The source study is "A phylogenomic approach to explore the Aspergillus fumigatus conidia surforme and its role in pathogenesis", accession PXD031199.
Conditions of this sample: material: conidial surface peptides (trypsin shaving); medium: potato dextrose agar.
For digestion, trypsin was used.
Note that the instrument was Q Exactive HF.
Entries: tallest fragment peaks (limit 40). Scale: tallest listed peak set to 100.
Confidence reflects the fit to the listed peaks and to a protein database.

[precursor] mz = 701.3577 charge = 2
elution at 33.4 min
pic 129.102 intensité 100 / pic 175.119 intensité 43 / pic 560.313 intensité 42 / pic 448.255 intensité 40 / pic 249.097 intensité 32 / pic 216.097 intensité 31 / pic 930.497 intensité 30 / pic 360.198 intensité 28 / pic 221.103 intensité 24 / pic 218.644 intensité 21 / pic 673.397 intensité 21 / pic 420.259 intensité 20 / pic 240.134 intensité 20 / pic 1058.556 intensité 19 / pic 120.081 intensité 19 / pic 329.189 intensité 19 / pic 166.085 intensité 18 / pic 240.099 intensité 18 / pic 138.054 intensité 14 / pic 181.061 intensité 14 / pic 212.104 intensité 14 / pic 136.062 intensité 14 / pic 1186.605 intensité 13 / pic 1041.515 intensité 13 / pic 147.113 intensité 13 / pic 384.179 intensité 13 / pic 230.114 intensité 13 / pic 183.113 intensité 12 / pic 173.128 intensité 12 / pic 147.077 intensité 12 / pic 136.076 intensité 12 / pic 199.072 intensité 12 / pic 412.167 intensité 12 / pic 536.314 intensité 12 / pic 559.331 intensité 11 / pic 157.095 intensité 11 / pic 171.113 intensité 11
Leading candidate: SQQQEQISLANR
Posterior probability: 99%
Other contenders: none
Chemical formula: C56H96N20O22
Error: +0.0 ppm
Intensity explained: 31%
Bonds covered: 7 of 11
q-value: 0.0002
Protein match: Symplekin/Pta1 N-terminal domain-containing protein (CNMCM8927_009695, A0AAN5YL51)
Order not fixed by the main ion series: S1-Q2, E5-Q6, S8-L9, A10-N11
Ion assignments:
- 175.119: y1
- 360.198: y3
- 560.313: y5
- 673.397: y6
- 930.497: y8
- 1058.556: y9
- 1186.605: y10
- 216.097: b2
- 199.072: b2-NH3